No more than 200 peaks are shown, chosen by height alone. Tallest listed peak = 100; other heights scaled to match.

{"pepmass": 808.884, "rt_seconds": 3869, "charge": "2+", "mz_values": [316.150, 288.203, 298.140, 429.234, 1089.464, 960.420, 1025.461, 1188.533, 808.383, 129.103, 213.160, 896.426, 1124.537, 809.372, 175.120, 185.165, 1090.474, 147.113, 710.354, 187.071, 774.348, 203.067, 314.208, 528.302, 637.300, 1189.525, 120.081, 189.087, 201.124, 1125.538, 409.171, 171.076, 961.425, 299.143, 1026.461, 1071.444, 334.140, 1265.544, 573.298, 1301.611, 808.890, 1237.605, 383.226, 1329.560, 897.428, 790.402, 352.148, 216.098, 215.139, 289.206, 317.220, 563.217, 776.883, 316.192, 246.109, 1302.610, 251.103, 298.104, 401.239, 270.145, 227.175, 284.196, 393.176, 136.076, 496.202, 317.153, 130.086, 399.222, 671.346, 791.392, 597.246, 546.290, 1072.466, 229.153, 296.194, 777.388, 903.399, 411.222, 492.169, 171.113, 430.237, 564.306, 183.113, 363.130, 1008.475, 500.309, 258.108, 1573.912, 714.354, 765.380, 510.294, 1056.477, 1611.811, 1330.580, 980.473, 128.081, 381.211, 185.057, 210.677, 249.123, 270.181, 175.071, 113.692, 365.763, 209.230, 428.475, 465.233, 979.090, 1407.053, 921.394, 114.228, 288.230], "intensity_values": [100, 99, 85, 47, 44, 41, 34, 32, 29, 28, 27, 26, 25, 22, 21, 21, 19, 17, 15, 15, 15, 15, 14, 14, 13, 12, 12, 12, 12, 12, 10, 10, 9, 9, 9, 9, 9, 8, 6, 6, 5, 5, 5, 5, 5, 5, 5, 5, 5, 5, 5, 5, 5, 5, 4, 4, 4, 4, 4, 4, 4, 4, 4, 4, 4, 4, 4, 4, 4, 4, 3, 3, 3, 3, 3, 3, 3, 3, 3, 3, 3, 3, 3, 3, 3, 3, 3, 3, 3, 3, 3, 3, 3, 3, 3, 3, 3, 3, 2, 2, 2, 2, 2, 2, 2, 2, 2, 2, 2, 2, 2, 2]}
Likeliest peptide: DSLLVEGEHSM[+15.9949]DLR [confident]
Formula: C66H109N19O26S | Monoisotopic mass: 1615.7512 Da | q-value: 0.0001 | Protein: Profilin (PFN1, A0A674GL26) | Organism: Taeniopygia guttata
Marked peaks: 175.120 = y1 | 288.203 = y2 | 637.300 = y5 | 774.348 = y6 | 903.399 = y7 | 960.420 = y8 | 1089.464 = y9 | 1188.533 = y10 | 1301.611 = y11 | 203.067 = b2 | 316.150 = b3 | 429.234 = b4 | 528.302 = b5 | 980.473 = b9 | 1329.560 = b12 | 573.298 = y5-CH4SO | 710.354 = y6-CH4SO | 896.426 = y8-CH4SO | 1025.461 = y9-CH4SO | 1071.444 = y9-H2O | 1124.537 = y10-CH4SO | 185.057 = b2-H2O | 298.140 = b3-H2O | 411.222 = b4-H2O | 510.294 = b5-H2O | 175.071 = a2 | 401.239 = a4 | 500.309 = a5 | 776.883 = precursor-CH4SO++ | 183.113 = internal-SL-H2O | 185.165 = internal-LV-CO | 187.071 = internal-EG | 201.124 = internal-SL | 213.160 = internal-LV | 227.175 = internal-LL | 296.194 = internal-SLL-H2O | 314.208 = internal-SLL | 399.222 = internal-LVEG | 289.206 = y2 M+1 | 299.143 = b3-H2O M+1 | 317.153 = b3 M+1 | 430.237 = b4 M+1 | 777.388 = precursor-CH4SO++ M+1 | 897.428 = y8-CH4SO M+1 | 961.425 = y8 M+1 | 1026.461 = y9-CH4SO M+1 | 1090.474 = y9 M+1 | 1125.538 = y10-CH4SO M+1 | 1302.610 = y11 M+1

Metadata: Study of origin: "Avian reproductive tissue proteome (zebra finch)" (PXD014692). The sample is from Taeniopygia guttata. The sample: run type: fraction series; extract: RIPA buffer protein extract, SDS-PAGE in-gel tryptic digest. Enzyme used for proteolysis: trypsin. The peptide ions were fragmented by HCD; the mass spectrometer was Q Exactive.